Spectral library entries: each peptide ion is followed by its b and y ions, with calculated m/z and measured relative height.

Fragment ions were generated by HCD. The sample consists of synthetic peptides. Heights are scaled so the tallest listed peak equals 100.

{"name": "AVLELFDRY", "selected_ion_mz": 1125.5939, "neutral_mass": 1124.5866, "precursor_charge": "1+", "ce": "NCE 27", "mzs": [284.197, 338.182, 413.239, 526.324, 673.392, 713.362, 788.419, 944.520], "intensities": [5, 100, 19, 12, 7, 49, 5, 27], "ann": ["b3", "y2", "b4", "b5", "b6", "y5", "b7", "b8"]}

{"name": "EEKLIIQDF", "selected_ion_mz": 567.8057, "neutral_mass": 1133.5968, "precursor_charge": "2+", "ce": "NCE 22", "mzs": [166.086, 259.092, 281.113, 363.723, 387.187, 409.172, 427.753, 485.266, 500.271, 522.256, 613.356, 635.340, 726.440, 748.424, 854.498, 876.519, 969.525, 1005.562], "intensities": [53, 5, 100, 1, 3, 52, 6, 13, 9, 38, 30, 6, 28, 3, 36, 11, 27, 1], "ann": ["y1", "b2", "y2", "b6²⁺", "b3", "y3", "b7²⁺", "b8²⁺", "b4", "y4", "b5", "y5", "b6", "y6", "b7", "y7", "b8", "y8"]}

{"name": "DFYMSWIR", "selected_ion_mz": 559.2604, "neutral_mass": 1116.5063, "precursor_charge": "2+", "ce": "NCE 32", "mzs": [175.119, 263.103, 288.203, 426.166, 474.282, 561.314, 692.355, 855.418], "intensities": [17, 46, 10, 15, 20, 77, 84, 100], "ann": ["y1", "b2", "y2", "b3", "y3", "y4", "y5", "y6"]}

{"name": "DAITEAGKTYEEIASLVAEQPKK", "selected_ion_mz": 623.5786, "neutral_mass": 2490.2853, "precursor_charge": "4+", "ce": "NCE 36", "mzs": [147.113, 187.071, 275.208, 300.155, 350.703, 372.261, 400.237, 401.203, 456.779, 525.759, 530.246, 535.814, 592.356, 601.283, 612.003, 629.362, 631.011, 654.690, 654.801, 656.877, 700.399, 721.398, 731.386, 769.081, 799.467, 802.930, 853.454, 912.551, 917.501, 946.012, 981.531, 999.583, 1046.052, 1050.510, 1070.620], "intensities": [49, 100, 6, 40, 7, 67, 22, 15, 12, 1, 1, 18, 7, 3, 1, 28, 4, 11, 1, 4, 86, 6, 35, 8, 74, 4, 4, 17, 3, 4, 7, 31, 4, 3, 21], "ann": ["y1", "b2", "y2", "b3", "y6²⁺", "y3", "y7²⁺", "b4", "y8²⁺", "b10²⁺", "b5", "y10²⁺", "y11²⁺", "b6", "y16³⁺", "y5", "y17³⁺", "y18³⁺", "b12²⁺", "y12²⁺", "y6", "y13²⁺", "y20³⁺", "y21³⁺", "y7", "y14²⁺", "y15²⁺", "y8", "y16²⁺", "y17²⁺", "y18²⁺", "y9", "y19²⁺", "b10", "y10"]}

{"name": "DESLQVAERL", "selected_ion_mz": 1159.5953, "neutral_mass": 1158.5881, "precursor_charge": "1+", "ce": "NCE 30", "mzs": [245.077, 288.203, 332.109, 445.193, 488.283, 573.251, 587.351, 672.320, 743.357, 828.494, 915.526, 1028.501, 1044.568], "intensities": [5, 28, 11, 11, 6, 23, 5, 12, 8, 4, 46, 25, 100], "ann": ["b2", "y2", "b3", "b4", "y4", "b5", "y5", "b6", "b7", "y7", "y8", "b9", "y9"]}

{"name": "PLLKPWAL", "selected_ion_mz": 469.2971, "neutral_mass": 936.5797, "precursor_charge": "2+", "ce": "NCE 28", "mzs": [132.102, 203.139, 211.144, 324.228, 368.231, 389.218, 403.750, 452.323, 486.271, 549.376, 614.366, 727.450, 735.455, 806.492, 840.534], "intensities": [41, 20, 63, 19, 11, 4, 42, 12, 100, 3, 31, 100, 14, 29, 56], "ann": ["y1", "y2", "b2", "b3", "b6²⁺", "y3", "b7²⁺", "b4", "y4", "b5", "y5", "y6", "b6", "b7", "y7"]}

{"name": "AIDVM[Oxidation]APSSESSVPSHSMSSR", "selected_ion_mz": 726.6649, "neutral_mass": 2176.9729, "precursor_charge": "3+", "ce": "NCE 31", "mzs": [175.119, 185.128, 262.151, 300.155, 349.183, 352.661, 396.177, 399.224, 444.703, 480.223, 546.259, 567.255, 581.269, 617.296, 689.307, 704.314, 732.823, 781.349, 791.346, 816.868, 888.413, 890.385, 939.920, 987.468, 997.433, 1074.500, 1161.532, 1290.588, 1377.606, 1464.638, 1561.691, 1632.728], "intensities": [4, 14, 2, 33, 3, 5, 2, 5, 14, 3, 4, 10, 2, 2, 5, 3, 4, 45, 7, 20, 100, 8, 2, 8, 3, 8, 13, 3, 4, 4, 9, 2], "ann": ["y1", "b2", "y2", "b3", "y3", "y6²⁺", "y7²⁺", "b4", "y8²⁺", "y4", "b5", "y5", "y11²⁺", "b6", "y13²⁺", "y6", "y14²⁺", "y15²⁺", "y7", "y16²⁺", "b9", "y17²⁺", "y18²⁺", "y9", "y19²⁺", "y10", "y11", "b13", "y13", "y14", "y15", "y16"]}

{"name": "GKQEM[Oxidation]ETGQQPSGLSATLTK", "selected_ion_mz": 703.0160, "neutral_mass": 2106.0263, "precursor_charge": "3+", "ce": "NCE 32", "mzs": [147.113, 186.124, 248.160, 314.182, 361.245, 410.679, 439.190, 443.225, 462.292, 487.779, 503.219, 533.329, 567.248, 590.260, 620.361, 719.303, 733.445, 790.467, 820.351, 877.499, 974.552, 1005.431, 1102.610, 1133.489], "intensities": [5, 9, 10, 5, 5, 4, 6, 6, 11, 28, 6, 8, 5, 7, 27, 12, 6, 25, 15, 28, 100, 20, 2, 9], "ann": ["y1", "b2", "y2", "b3", "y3", "b7²⁺", "b8²⁺", "b4", "y4", "y10²⁺", "b9²⁺", "y5", "b10²⁺", "b5", "y6", "b6", "y7", "y8", "b7", "y9", "y10", "b9", "y11", "b10"]}

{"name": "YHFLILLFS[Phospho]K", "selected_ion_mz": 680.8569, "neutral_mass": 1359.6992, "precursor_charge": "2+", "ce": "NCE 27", "mzs": [147.113, 301.130, 448.198, 561.282, 599.325, 674.366, 787.450, 900.534, 913.516, 1060.584], "intensities": [6, 100, 31, 11, 10, 9, 11, 11, 13, 35], "ann": ["y1", "b2", "b3", "b4", "y9²⁺", "b5", "b6", "b7", "y7", "y8"]}

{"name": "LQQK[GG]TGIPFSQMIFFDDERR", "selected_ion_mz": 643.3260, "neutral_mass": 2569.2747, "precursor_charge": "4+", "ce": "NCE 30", "mzs": [175.119, 230.635, 242.150, 331.220, 370.208, 385.711, 442.253, 460.263, 549.272, 563.268, 575.290, 612.346, 614.793, 678.822, 713.394, 722.338, 770.416, 795.872, 844.398, 883.500, 929.451, 979.975], "intensities": [3, 2, 9, 2, 2, 2, 2, 1, 3, 37, 3, 1, 5, 4, 1, 32, 9, 23, 100, 9, 3, 3], "ann": ["y1", "y3²⁺", "b2", "y2", "b3", "b6²⁺", "b7²⁺", "y3", "y8²⁺", "y13³⁺", "y4", "b4", "y9²⁺", "y10²⁺", "b5", "y11²⁺", "b6", "y12²⁺", "y13²⁺", "b7", "y15²⁺", "y16²⁺"]}

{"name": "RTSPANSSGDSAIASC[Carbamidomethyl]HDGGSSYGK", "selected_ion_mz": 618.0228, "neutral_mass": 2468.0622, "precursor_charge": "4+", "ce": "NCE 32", "mzs": [147.113, 204.134, 221.624, 257.143, 258.156, 303.135, 314.164, 345.188, 357.680, 367.198, 401.196, 442.241, 446.863, 454.199, 513.278, 530.736, 534.214, 541.262, 577.730, 598.283, 613.249, 627.321, 655.305, 669.791, 705.309, 714.353, 748.825, 770.332, 801.385, 806.339, 834.850, 858.406, 878.366, 907.390, 921.882, 973.433, 1060.465, 1067.421, 1131.503, 1154.453, 1225.490, 1338.574], "intensities": [9, 25, 24, 9, 4, 2, 10, 48, 19, 8, 2, 2, 3, 9, 100, 4, 13, 3, 38, 2, 87, 87, 22, 74, 37, 23, 43, 21, 11, 22, 56, 5, 27, 20, 9, 10, 3, 11, 7, 25, 35, 6], "ann": ["y1", "y2", "b4²⁺", "b5²⁺", "b2", "y9³⁺", "b6²⁺", "b3", "b7²⁺", "y3", "b8²⁺", "b4", "y13³⁺", "y9²⁺", "b5", "b11²⁺", "y10²⁺", "y5", "y11²⁺", "y6", "y12²⁺", "b6", "y7", "y13²⁺", "y14²⁺", "b7", "y15²⁺", "y8", "b8", "y16²⁺", "y17²⁺", "b9", "y18²⁺", "y9", "y19²⁺", "b10", "b11", "y10", "b12", "y11", "y12", "y13"]}

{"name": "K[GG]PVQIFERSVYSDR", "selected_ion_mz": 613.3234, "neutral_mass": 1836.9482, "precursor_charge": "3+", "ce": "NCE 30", "mzs": [175.119, 340.198, 439.266, 441.725, 540.241, 556.814, 567.325, 579.781, 636.323, 649.864, 680.409, 700.352, 726.342, 749.886, 798.412, 832.426, 956.520], "intensities": [9, 5, 5, 4, 3, 1, 2, 5, 9, 2, 2, 24, 2, 34, 100, 5, 1], "ann": ["y1", "b2", "b3", "y7²⁺", "y4", "b8²⁺", "b4", "y9²⁺", "y10²⁺", "b10²⁺", "b5", "y11²⁺", "y6", "y12²⁺", "y13²⁺", "b13²⁺", "b7"]}